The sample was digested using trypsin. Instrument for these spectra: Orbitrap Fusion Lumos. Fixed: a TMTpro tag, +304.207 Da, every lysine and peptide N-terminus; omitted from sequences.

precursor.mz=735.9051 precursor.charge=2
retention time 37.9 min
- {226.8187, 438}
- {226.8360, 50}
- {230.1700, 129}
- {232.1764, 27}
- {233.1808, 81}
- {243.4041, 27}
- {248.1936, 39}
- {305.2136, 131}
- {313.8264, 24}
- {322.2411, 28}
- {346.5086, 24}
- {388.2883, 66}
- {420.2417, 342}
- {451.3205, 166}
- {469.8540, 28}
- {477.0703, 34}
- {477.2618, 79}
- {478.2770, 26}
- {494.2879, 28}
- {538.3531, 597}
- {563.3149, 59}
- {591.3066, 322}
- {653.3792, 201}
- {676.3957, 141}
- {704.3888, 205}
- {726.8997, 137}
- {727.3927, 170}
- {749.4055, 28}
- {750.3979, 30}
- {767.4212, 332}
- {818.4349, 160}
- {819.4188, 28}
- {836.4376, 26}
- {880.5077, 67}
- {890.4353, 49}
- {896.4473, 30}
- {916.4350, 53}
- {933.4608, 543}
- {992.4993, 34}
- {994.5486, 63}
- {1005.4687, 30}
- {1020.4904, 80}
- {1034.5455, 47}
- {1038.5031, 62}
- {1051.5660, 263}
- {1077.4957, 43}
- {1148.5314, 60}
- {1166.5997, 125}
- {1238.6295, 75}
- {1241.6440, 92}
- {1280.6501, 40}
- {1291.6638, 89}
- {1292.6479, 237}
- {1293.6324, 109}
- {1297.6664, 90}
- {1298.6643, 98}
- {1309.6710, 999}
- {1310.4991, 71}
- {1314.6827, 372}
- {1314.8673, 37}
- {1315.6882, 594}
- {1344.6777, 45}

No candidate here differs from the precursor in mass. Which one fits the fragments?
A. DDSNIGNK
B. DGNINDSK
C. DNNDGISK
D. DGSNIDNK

Answer: B
Matched b and y ions by option: 4 for A, 14 for B, 6 for C and 6 for D.

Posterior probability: 99%
Peak annotations: y1 at 451.3205, y2 at 538.3531, y3 at 653.3792, y4 at 767.4212, y5 at 880.5077, y6 at 994.5486, y7 at 1051.5660, b1 at 420.2417, b2 at 477.2618, b3 at 591.3066, b4 at 704.3888, b5 at 818.4349, b6 at 933.4608, b7 at 1020.4904, y4-18 at 749.4055, y4-17 at 750.3979, y7-17 at 1034.5455, b6-17 at 916.4350, a3 at 563.3149, a4 at 676.3957, a7 at 992.4993, precursor-18^2+ at 726.8997, precursor-17^2+ at 727.3927, tag ion at 305.2136